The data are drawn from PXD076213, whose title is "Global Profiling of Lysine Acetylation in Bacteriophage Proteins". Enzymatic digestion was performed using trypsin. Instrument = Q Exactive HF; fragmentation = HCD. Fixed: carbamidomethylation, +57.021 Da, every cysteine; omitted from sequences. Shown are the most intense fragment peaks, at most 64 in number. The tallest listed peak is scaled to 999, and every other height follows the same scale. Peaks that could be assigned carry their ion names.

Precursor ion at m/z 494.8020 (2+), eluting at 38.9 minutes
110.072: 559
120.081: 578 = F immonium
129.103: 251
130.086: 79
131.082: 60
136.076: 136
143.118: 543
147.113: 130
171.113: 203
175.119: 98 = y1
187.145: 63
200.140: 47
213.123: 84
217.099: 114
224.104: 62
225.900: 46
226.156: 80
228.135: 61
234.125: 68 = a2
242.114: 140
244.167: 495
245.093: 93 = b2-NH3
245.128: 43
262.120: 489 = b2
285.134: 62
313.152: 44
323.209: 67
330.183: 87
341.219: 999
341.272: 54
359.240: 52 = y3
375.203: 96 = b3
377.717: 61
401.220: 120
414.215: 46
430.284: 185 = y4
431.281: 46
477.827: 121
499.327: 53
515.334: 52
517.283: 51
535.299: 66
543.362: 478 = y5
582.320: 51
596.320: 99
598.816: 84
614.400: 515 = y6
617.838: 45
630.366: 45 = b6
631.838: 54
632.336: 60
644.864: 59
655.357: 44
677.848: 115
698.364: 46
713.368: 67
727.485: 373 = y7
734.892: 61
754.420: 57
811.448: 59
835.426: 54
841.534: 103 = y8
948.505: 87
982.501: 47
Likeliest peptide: FNLALAAIR
Conf.: 99%
Molecular formula: C46H77N13O11
Calculated monoisotopic mass: 987.5866 Da
Matched intensity: 34%
Order not fixed by the main ion series: A7-I8